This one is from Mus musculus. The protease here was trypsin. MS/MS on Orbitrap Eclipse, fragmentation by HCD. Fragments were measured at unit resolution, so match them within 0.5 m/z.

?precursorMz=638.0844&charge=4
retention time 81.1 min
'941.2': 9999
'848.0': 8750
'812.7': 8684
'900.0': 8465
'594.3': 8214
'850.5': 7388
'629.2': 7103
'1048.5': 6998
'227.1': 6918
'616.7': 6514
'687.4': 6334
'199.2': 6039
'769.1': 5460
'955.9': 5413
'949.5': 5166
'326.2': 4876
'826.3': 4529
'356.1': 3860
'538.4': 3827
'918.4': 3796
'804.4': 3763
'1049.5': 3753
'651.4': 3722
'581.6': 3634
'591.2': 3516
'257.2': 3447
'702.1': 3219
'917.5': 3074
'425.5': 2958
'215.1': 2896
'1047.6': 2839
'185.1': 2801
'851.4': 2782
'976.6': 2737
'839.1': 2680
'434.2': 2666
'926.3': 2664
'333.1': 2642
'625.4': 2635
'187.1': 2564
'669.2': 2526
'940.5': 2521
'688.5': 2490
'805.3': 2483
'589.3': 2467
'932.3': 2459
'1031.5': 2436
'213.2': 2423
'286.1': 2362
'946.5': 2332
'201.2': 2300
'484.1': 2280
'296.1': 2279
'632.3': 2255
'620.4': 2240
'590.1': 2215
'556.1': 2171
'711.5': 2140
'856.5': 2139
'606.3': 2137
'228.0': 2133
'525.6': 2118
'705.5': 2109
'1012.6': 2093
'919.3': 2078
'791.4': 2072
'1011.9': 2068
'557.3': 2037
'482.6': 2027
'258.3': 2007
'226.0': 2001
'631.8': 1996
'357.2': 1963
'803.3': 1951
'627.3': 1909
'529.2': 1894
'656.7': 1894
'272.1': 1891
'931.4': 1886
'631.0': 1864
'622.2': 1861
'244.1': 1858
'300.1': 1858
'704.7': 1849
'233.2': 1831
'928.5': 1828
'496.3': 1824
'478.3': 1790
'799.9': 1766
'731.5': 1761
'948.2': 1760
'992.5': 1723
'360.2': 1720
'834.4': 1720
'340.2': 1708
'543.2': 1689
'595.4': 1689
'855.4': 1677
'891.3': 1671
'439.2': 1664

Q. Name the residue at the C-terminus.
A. Lysine (K).

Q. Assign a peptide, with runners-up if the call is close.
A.
1. AGQVVTIWASGAGATHSPPTDLVWK: 99%

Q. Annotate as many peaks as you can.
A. y2 at 333.1, y15++ at 769.1, y16++ at 812.7, y17++ at 848.0, y18++ at 941.2, b3 at 257.2, b4 at 356.1, b8 at 855.4, b7-H2O at 651.4

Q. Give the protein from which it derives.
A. Prelamin-A/C (Lmna, P48678), residues 491 to 515.